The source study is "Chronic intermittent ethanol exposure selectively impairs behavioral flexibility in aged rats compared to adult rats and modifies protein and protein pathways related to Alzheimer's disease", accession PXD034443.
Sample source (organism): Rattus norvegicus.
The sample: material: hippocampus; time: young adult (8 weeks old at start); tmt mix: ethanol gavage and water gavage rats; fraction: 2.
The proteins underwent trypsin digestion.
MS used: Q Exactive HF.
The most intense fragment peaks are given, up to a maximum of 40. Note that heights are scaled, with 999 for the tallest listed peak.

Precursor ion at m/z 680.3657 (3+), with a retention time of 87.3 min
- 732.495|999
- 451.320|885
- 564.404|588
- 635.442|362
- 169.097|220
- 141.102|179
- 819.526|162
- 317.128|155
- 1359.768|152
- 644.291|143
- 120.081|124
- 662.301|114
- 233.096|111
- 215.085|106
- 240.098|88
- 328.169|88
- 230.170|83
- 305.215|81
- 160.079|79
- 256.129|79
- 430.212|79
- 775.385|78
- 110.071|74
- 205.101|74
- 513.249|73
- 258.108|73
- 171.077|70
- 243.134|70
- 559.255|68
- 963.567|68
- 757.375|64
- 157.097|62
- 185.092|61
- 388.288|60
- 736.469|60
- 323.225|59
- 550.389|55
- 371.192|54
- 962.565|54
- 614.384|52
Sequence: MTIC(+57.02)GVLEQSTSPALK(+304.21) 99%
Chemical formula: C81[13C]7H152N20[15N]2O28S2
Theoretical neutral mass: 2038.0763 Da
Cleavages seen: 8 of 15
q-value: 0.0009
Taxon: Rattus norvegicus
Measured neutral mass: 2038.075 Da
Stretches of unproven order: M1-T2, I3-V6, E8-T11
Annotated peaks: 141.102 int(PA-CO), 157.097 int(GV), 169.097 int(PA), 185.092 int(SP), 205.101 a2, 215.085 b2-H2O, 233.096 b2, 240.098 int(EQ-H2O), 243.134 int(LE), 256.129 int(SPA), 258.108 int(EQ), 305.215 whole tag, 317.128 int(C(+57.02)GV), 328.169 b3-H2O, 371.192 int(LEQ), 430.212 int(IC(+57.02)GV), 451.320 y1, 564.404 y2, 635.442 y3, 644.291 b6-H2O, 662.301 b6, 732.495 y4, 757.375 b7-H2O, 775.385 b7, 819.526 y5